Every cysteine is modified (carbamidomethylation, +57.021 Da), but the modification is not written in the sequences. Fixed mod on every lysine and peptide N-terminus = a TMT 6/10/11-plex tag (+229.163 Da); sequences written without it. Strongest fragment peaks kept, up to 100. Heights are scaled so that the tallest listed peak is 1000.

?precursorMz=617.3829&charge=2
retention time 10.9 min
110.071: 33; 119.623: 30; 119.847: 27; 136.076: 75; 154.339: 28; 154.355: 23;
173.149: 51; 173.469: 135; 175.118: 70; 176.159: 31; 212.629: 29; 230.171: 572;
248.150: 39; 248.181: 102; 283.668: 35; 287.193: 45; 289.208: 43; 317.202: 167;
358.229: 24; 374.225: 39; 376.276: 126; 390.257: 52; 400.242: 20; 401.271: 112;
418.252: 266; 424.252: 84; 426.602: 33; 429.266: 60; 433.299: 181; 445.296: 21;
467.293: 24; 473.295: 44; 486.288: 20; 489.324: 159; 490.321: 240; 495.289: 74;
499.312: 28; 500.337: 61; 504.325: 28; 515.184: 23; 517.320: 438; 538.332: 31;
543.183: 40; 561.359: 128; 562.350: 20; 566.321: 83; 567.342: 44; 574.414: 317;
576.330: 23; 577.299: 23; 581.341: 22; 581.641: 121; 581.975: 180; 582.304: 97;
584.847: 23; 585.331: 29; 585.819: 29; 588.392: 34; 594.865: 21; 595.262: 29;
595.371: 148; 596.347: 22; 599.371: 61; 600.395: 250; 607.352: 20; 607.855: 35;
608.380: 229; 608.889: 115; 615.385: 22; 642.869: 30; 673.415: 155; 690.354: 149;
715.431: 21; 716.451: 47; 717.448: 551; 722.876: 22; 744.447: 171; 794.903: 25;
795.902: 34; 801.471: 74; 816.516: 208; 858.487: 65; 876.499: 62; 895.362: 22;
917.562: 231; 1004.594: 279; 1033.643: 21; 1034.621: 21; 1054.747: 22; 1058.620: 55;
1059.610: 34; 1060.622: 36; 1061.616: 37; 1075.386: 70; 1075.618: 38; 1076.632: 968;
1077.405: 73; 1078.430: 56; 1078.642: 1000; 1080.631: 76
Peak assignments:
mz,ion
376.276,y1 +K
433.299,y2 +G
490.321,y3 +G
561.359,y4 +A
717.448,y6 +VG
816.516,y7 +V
917.562,y8 +T
317.202,b1 +S
418.252,b2 +T
517.320,b3 +V
673.415,b5 +VG
744.447,b6 +A
801.471,b7 +G
858.487,b8 +G
473.295,y3-NH3
400.242,b2-H2O
499.312,b3-H2O
289.208,a1
390.257,a2
489.324,a3
716.451,a6
608.380,precursor-H2O^2+
230.171,whole tag
Plausible peptides: {"STVVGAGGK": "99%"}
Formula: C48[13C]8H98N12[15N]2O16 | Precursor error: +1.5 ppm | Share of listed intensity explained: 40% | Bonds covered: 7 of 8 | Order not fixed by the main ion series: V4-G5

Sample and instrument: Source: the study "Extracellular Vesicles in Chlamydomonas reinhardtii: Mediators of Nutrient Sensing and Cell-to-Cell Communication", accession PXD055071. The sample under study is from Chlamydomonas reinhardtii. Experimental condition: material: extracellular vesicles from culture medium. The enzyme used for digestion was trypsin. Tandem mass spectra were obtained on Orbitrap Fusion by means of HCD fragmentation.